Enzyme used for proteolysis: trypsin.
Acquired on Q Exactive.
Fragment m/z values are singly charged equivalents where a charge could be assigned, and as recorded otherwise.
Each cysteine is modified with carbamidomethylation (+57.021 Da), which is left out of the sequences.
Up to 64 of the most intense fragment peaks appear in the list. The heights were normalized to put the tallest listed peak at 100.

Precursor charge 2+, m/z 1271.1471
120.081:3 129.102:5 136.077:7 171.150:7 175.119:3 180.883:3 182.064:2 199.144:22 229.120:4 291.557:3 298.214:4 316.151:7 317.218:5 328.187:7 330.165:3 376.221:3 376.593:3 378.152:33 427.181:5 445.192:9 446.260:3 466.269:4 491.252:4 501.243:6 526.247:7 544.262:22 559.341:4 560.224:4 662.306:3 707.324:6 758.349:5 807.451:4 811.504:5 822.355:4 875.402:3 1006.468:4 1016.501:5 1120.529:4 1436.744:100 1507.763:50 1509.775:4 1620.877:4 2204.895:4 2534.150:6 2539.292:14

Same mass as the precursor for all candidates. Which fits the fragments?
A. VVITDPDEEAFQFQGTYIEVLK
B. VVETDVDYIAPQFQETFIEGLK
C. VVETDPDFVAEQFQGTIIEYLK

Choose B, VVETDVDYIAPQFQETFIEGLK.

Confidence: 99%
Marked peaks: F immonium (120.081), y1-H2O (129.102), Y immonium (136.077), a2 (171.150), b2 (199.144), VE internal (229.120), TDV internal (316.151), y3 (317.218), b3 (328.187), VET internal (330.165), VETD internal (445.192), y4 (446.260), VDYI internal (491.252), PQFQ internal (501.243), b5-H2O (526.247), b5 (544.262), y5 (559.341), b7 (758.349), y7 (807.451), b9-H2O (1016.501), y12 (1436.744), y13 (1507.763), y14 (1620.877)